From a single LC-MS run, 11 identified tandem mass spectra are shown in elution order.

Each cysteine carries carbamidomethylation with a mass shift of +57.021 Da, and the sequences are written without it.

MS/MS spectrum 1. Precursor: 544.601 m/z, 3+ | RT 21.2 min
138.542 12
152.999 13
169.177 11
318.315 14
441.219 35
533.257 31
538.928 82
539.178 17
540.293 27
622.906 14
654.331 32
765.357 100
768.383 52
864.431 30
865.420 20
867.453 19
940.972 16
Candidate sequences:
  GRFSTSEVNNVEHR, probability 0.90
Modifications: none | Bonds covered: 5 of 13 | From protein: NADH-quinone oxidoreductase (nqo3, A0A0D8FYQ4)
Peak identities: 441.22 y3, 533.26 y9-H2O(2+), 538.93 prec-NH3(3+), 540.29 y4, 654.33 y5, 765.36 b7, 768.38 y6, 864.43 b8, 867.45 y7

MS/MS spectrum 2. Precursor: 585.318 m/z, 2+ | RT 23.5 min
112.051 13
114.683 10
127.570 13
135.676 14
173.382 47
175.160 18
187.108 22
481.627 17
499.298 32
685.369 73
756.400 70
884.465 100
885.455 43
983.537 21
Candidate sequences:
  VSVGAAGEPLGGR, probability 0.90
Modifications: none | Bonds covered: 5 of 12 | From protein: Threonine--tRNA ligase (thrZ, A0A0D8FXE8)
Peak identities: 187.11 b2, 499.30 y5, 685.37 y7, 756.40 y8, 884.47 y10, 983.54 y11

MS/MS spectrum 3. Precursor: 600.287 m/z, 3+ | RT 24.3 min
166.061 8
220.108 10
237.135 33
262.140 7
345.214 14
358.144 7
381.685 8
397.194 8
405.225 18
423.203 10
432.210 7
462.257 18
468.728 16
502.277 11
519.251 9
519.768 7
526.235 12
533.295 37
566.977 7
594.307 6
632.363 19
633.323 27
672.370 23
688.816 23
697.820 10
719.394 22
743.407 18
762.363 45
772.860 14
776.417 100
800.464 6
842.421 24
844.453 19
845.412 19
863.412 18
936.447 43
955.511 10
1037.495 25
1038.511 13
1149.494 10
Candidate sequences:
  VHPAPMETCGSVASLDK, probability 0.99
Modifications: only the fixed ones | Bonds covered: 12 of 16 | From protein: Carbon monoxide dehydrogenase large chain (cutL2, A0A0D8FV27)
Peak identities: 237.14 b2, 262.14 y2, 358.14 int(PME), 381.69 b7(2+), 397.19 int(PAPM), 405.23 b4, 423.20 b8-H2O(2+), 432.21 b8(2+), 462.26 y4, 468.73 y9(2+), 502.28 b5, 519.25 y10(2+), 526.24 int(PAPME), 533.30 y5, 632.36 y6, 633.32 b6, 688.82 y13-H2O(2+), 697.82 y13(2+), 719.39 y7, 762.36 b7, 772.86 y15-H2O(2+), 776.42 y8, 863.41 b8, 936.45 y9, 1037.50 y10, 1149.49 b11-H2O

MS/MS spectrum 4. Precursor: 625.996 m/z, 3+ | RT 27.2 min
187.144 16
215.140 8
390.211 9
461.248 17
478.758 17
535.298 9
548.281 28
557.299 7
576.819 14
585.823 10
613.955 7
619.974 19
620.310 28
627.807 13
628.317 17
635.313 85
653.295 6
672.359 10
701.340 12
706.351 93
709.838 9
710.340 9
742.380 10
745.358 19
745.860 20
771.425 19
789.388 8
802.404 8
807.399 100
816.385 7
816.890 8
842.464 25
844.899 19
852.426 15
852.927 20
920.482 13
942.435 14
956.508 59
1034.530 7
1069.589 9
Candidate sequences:
  TIKVDDVANLTASSASQR, probability 0.99
Modifications: none | Bonds covered: 11 of 17 | From protein: non-specific serine/threonine protein kinase (spk1, A0A0D8FWM5)
Peak identities: 187.14 a2, 215.14 b2, 390.21 y3, 461.25 y4, 478.76 b9(2+), 535.30 b10(2+), 548.28 y5, 576.82 b11-H2O(2+), 585.82 b11(2+), 635.31 y6, 672.36 b6, 706.35 y7, 771.43 b7, 789.39 y8-H2O, 807.40 y8, 842.46 b8, 920.48 y9, 956.51 b9, 1034.53 y10, 1069.59 b10

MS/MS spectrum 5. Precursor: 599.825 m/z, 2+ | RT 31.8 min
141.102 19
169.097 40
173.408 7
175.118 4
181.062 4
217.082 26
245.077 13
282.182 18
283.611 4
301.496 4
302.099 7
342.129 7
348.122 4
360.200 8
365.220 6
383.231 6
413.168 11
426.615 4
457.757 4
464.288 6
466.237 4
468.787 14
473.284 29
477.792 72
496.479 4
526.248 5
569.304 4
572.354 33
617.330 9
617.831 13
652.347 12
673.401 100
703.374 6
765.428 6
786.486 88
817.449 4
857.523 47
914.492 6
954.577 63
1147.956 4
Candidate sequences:
  DEPALTVLNAR, probability 0.99
Modifications: none | Bonds covered: 8 of 10 | From protein: Benzoyl-CoA oxygenase component B (boxB, A0A0D8FYF5)
Peak identities: 141.10 int(PA-CO), 169.10 int(PA), 175.12 y1, 217.08 a2, 245.08 b2, 282.18 int(PAL), 342.13 b3, 360.20 y3, 383.23 int(PALT), 413.17 b4, 468.79 y9-H2O(2+), 473.28 y4, 477.79 y9(2+), 526.25 b5, 572.35 y5, 673.40 y6, 786.49 y7, 857.52 y8, 954.58 y9

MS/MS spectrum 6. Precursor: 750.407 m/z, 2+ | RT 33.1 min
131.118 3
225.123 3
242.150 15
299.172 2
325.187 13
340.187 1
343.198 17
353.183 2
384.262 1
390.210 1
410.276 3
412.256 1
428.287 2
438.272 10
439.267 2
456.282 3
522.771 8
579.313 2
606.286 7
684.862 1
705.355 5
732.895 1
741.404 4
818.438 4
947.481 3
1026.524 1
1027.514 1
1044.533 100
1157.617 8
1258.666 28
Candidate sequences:
  LQTLPELVSENTR, probability 0.99
Modifications: none | Bonds covered: 8 of 12 | From protein: Chromosome partition protein Smc (smc2, A0A0D8FWG2)
Peak identities: 225.12 b2-NH3, 242.15 b2, 325.19 b3-H2O, 340.19 int(LPE), 343.20 b3, 353.18 y6(2+), 390.21 y3, 428.29 a4, 438.27 b4-H2O, 456.28 b4, 522.77 y9(2+), 579.31 y10(2+), 606.29 y5, 684.86 y12-H2O(2+), 705.36 y6, 741.40 prec-H2O(2+), 818.44 y7, 947.48 y8, 1026.52 y9-H2O, 1027.51 y9-NH3, 1044.53 y9, 1157.62 y10, 1258.67 y11

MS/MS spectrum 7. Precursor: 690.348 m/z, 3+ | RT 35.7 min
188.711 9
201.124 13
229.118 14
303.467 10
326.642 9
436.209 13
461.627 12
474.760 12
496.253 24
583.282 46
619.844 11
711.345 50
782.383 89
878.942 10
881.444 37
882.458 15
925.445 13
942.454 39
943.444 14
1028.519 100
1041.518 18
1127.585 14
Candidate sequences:
  EVVDSVGANAVFVAQSYTGR, probability 0.90
Modifications: none | Bonds covered: 8 of 19 | From protein: Electron transfer flavoprotein subunit alpha (etfA, A0A0D8FSW0)
Peak identities: 201.12 a2, 229.12 b2, 496.25 y4, 583.28 y5, 711.35 y6, 782.38 y7, 881.44 y8, 942.45 b10, 1028.52 y9, 1041.52 b11, 1127.59 y10

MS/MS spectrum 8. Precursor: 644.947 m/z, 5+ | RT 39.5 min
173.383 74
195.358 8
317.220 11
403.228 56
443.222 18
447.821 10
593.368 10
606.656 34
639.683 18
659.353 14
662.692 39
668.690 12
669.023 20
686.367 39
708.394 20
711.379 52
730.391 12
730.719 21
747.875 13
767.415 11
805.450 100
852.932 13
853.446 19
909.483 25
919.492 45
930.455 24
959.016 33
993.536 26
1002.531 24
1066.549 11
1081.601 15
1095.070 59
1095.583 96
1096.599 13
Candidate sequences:
  WVDWHVVHQLGHPILVSAGGINPDIYAVK, probability 0.90
Modifications: none | Bonds covered: 13 of 28 | From protein: Putative lipoprotein YerB (yerB, A0A0D8FX20)
Peak identities: 317.22 y3, 403.23 y7(2+), 593.37 y5, 606.66 b15(3+), 639.68 b16(3+), 668.69 b17(3+), 669.02 b17(3+) M+1, 708.39 y6, 711.38 b19(3+), 730.39 b20(3+), 730.72 b20(3+) M+1, 747.88 b12(2+), 805.45 y7, 852.93 b14(2+), 909.48 b15(2+), 919.49 y8, 959.02 b16(2+), 993.54 b17-H2O(2+), 1002.53 b17(2+), 1066.55 b19(2+), 1081.60 y21(2+), 1095.07 b20(2+)

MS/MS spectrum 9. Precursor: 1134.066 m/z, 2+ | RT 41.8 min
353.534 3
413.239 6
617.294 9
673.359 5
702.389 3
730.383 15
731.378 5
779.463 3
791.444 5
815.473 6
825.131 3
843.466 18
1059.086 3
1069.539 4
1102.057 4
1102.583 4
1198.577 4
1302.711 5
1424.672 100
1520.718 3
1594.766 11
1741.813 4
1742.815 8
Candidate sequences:
  IIGEIM[Oxidation]GIPEEYDQFVLER, probability 0.90
Modifications: oxidation on M6 | Bonds covered: 7 of 18 | From protein: Putative cytochrome P450 124 (FEAC_27970, A0A0D8FT83)
Peak identities: 413.24 b4, 673.36 b6, 702.39 a7, 730.38 b7, 779.46 b8-CH4SO, 791.44 y6, 815.47 a8, 843.47 b8, 1198.58 y9, 1424.67 y11, 1520.72 y12-NH3, 1594.77 y13, 1741.81 y14, 1742.82 y14 M+1

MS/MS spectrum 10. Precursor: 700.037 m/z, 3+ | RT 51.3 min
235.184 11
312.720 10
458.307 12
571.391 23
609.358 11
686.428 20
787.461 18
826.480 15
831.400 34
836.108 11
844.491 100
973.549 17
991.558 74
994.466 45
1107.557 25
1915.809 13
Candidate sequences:
  AGFGDAQLAYLFGTDLALVR, probability 0.90
Modifications: none | Bonds covered: 8 of 19 | From protein: Carbamoyl phosphate synthase large chain (carB, A0A0D8FSU5)
Peak identities: 458.31 y4, 571.39 y5, 686.43 y6, 787.46 y7, 826.48 y8-H2O, 831.40 b9, 844.49 y8, 973.55 y9-H2O, 991.56 y9, 994.47 b10, 1107.56 b11

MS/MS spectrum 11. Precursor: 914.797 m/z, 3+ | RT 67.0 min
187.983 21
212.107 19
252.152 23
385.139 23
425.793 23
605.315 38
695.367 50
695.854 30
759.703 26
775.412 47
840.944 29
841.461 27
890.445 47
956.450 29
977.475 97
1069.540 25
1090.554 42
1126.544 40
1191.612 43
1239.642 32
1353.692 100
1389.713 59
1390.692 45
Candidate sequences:
  VDNHTFLELGLNPTTLSDGLMAEVR, probability 0.90
Modifications: none | Bonds covered: 11 of 24 | From protein: NAD dependent epimerase/dehydratase family protein (FEAC_10160, A0A0D8FYD1)
Peak identities: 605.32 y5, 695.37 y13(2+), 775.41 y7, 890.45 y8, 956.45 b8, 977.48 y9, 1069.54 b9, 1090.55 y10, 1126.54 b10, 1191.61 y11, 1239.64 b11, 1353.69 b12, 1389.71 y13

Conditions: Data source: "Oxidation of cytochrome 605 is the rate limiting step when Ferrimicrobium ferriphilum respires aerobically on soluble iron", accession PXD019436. The analysed material came from Ferrimicrobium acidiphilum DSM 19497. Recorded for this sample: strain: DSM 19497; material: cells. Digestion enzyme: trypsin. Mass spectrometer: Orbitrap Fusion. Fragmentation method: HCD.